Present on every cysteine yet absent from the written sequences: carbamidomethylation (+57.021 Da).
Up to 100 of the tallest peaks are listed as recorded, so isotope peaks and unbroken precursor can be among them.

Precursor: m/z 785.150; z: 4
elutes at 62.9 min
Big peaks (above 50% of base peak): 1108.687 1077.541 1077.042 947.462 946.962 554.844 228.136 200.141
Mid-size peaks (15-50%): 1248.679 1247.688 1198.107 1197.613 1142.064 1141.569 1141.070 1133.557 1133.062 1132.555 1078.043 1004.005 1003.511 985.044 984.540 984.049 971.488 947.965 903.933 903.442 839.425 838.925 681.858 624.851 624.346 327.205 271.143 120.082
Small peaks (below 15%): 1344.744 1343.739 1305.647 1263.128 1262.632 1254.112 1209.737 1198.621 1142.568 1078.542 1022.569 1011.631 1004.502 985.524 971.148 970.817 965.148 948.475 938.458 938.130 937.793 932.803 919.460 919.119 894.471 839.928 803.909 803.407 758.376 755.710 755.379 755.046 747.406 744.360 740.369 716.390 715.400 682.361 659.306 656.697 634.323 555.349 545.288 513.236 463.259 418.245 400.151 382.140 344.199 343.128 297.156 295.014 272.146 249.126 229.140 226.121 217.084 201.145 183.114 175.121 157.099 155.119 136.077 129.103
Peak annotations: 838.93 [y13(2+)], 903.44 [y14(2+)], 946.96 [y15(2+)], 1077.04 [y17(2+)], 937.79 [y22(3+)], 970.82 [y23(3+)], 228.14 [b2], 327.21 [b3], 716.39 [b18(3+)], 1132.56 [y18-H2O(2+)], 200.14 [a2], 120.08 [imm. F], 136.08 [imm. Y], 201.15 [a2 M+1], 229.14 [b2 M+1], 839.43 [y13(2+) M+1], 839.93 [y13(2+) M+2], 938.13 [y22(3+) M+1], 938.46 [y22(3+) M+2], 947.46 [y15(2+) M+1], 947.97 [y15(2+) M+2], 948.48 [y15(2+) M+3], 971.15 [y23(3+) M+1], 971.49 [y23(3+) M+2], 1077.54 [y17(2+) M+1], 1078.04 [y17(2+) M+2], 1078.54 [y17(2+) M+3], 1133.06 [y18-H2O(2+) M+1], 1133.56 [y18-H2O(2+) M+2]
Possible identities:
#1 NIVKKCLELFSELAEDKENYKKFYE, probable, 90%
Monoisotopic mass: 3136.5791 Da | Intensity explained: 45% | Backbone bonds with an ion: 7 of 24 | Source protein: Heat shock protein HSP 90-beta (HSP90AB1, P08238)

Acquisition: Origin (species): Homo sapiens. Peptides were fragmented with HCD.